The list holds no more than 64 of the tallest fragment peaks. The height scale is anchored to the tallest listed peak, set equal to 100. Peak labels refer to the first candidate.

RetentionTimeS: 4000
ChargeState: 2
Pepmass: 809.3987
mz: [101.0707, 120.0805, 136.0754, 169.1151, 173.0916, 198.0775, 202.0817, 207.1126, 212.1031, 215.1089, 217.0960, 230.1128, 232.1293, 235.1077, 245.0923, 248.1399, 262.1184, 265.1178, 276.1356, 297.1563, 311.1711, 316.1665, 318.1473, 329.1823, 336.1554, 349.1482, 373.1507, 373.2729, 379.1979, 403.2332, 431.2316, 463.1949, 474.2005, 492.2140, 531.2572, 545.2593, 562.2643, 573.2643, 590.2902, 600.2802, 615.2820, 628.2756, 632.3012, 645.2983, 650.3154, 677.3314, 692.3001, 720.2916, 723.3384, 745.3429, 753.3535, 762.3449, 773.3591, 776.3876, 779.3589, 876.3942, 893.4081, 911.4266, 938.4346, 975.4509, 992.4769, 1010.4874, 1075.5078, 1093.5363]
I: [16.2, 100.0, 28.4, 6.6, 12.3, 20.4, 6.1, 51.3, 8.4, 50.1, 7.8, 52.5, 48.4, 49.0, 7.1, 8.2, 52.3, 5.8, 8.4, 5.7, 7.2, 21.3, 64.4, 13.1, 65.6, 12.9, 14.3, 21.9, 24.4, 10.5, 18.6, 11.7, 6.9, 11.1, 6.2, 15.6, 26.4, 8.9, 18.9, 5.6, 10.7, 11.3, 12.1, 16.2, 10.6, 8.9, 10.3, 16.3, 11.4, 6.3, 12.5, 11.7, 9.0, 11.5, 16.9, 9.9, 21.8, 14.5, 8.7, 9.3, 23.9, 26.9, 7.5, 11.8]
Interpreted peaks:
120.0805 imm(F)
336.1554 b3
318.1473 b3-H2O
230.1128 int. TQ
262.1184 int. FN
207.1126 a2
235.1077 b2
232.1293 y2
136.0754 imm(Y)
1010.4874 b9
379.1979 y3
992.4769 b9-H2O
893.4081 b8-H2O
590.2902 y5-H2O
431.2316 b4-H2O
101.0707 imm(Q)
911.4266 b8
329.1823 int. TIN
349.1482 int. NSF
632.3012 b6-H2O
1093.5363 b10-H2O
463.1949 int. NSFN
650.3154 b6
276.1356 int. QF
212.1031 int. TQ-H2O
248.1399 int. QF-CO
217.0960 b2-H2O
311.1711 int. TIN-H2O
202.0817 int. NS
265.1178 int. YT
Proposed sequence: AYTINSFNVTQFNV [0.99]
Modified residues: none
Formula: C74H108N18O23
Bonds covered: 7 of 13
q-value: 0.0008
Measured neutral mass: 1616.783 Da
Stretches of unproven order: A1-Y2, I4-S6, F7-N8, T10-Q11, N13-V14

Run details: Cleaved with trypsin.